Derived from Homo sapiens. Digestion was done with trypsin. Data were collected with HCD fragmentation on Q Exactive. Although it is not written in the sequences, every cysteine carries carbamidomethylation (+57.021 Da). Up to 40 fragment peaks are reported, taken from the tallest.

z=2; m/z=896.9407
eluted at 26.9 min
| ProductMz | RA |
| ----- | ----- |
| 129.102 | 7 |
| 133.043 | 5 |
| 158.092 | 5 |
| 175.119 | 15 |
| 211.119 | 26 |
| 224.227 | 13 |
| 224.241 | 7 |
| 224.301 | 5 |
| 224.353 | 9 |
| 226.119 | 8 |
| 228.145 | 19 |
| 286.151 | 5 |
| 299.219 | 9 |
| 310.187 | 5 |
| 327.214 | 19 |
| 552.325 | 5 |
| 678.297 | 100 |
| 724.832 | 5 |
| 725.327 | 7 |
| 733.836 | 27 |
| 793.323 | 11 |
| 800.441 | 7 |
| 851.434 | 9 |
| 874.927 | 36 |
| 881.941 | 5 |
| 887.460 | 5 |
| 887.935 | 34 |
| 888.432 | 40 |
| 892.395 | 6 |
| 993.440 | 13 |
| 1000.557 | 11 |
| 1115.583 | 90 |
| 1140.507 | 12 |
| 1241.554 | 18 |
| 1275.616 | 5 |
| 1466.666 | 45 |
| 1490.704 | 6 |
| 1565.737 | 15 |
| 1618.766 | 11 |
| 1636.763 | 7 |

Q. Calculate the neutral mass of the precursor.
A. 1791.867 Da, i.e. (m/z − 1.00728) × 2.

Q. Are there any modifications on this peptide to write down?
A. No.

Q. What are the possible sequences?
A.
1. ARVPQTFTVDCSQAGR 99%

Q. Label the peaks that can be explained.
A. {"imm(C(cam))": 133.043, "y1-NH3": 158.092, "y1": 175.119, "b2-NH3": 211.119, "int. PQ": 226.119, "b2": 228.145, "y3-NH3": 286.151, "a3": 299.219, "b3-NH3": 310.187, "b3": 327.214, "b5": 552.325, "y6": 678.297, "y13-H2O++": 724.832, "y13-NH3++": 725.327, "y13++": 733.836, "y7": 793.323, "b7": 800.441, "precursor-H2O++": 887.935, "precursor-NH3++": 888.432, "y8": 892.395, "y9": 993.440, "b9": 1000.557, "b10": 1115.583, "y10": 1140.507, "y11": 1241.554, "b11": 1275.616, "y13": 1466.666, "b13": 1490.704, "y14": 1565.737, "b15": 1618.766}

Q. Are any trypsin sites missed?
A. Uncut after R2; total 1.

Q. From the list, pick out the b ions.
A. b2, b3, b5, b7, b9, b10, b11, b13 and b15.